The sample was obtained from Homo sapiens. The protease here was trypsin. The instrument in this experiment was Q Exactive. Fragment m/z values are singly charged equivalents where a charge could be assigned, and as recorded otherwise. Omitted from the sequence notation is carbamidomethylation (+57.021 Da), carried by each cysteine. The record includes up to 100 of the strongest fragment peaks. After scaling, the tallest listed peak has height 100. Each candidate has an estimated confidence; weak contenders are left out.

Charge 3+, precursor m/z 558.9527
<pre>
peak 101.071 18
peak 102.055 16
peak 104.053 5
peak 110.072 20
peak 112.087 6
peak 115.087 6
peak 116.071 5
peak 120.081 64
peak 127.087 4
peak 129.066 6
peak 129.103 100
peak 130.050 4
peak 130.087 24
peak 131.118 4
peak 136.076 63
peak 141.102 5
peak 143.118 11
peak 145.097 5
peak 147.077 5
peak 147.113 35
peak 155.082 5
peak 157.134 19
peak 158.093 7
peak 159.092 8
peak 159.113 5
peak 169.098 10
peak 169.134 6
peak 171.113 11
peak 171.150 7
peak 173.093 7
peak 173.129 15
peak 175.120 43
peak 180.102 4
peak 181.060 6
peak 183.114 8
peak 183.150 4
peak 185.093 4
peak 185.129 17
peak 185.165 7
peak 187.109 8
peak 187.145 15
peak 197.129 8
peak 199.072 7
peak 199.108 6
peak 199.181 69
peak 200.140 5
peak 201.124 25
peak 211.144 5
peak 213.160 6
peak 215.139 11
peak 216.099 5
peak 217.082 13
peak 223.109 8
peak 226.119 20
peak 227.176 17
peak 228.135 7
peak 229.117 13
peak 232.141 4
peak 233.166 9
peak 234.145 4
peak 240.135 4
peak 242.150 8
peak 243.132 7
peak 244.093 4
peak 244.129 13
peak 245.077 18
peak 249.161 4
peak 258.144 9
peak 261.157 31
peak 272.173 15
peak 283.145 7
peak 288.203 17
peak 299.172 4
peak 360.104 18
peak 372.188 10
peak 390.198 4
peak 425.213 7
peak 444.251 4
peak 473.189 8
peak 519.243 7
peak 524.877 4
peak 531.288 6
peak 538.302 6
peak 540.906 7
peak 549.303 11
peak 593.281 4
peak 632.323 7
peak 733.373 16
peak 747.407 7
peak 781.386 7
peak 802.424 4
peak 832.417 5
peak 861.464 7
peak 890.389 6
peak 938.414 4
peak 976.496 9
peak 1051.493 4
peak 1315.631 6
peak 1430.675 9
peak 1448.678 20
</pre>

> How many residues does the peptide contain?
Residues: 14.

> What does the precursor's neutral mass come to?
1673.836 Da. Working: subtract the proton mass 1.00728 from the m/z, then multiply by 3.

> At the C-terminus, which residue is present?
Lysine, symbol K.

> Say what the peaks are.
147.113 y1 +K | 261.157 y2 +N | 390.198 y3 +E | 519.243 y4 +E | 632.323 y5 +L | 733.373 y6 +T | 861.464 y7 +K | 976.496 y8 +D | 1448.678 y12 | 781.386 y13(2+) +L | 227.176 b2 +LL | 129.103 y1-H2O | 130.087 y1-NH3 | 244.129 y2-NH3 | 372.188 y3-H2O | 1315.631 y11-H2O | 1430.675 y12-H2O | 199.181 a2 | 360.104 int(DED) | 473.189 int(LDED) | 102.055 imm E

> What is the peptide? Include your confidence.
LLDEDLDKTLEENK
Match probability: 0.99

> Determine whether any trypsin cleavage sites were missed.
Yes, 1: after K8.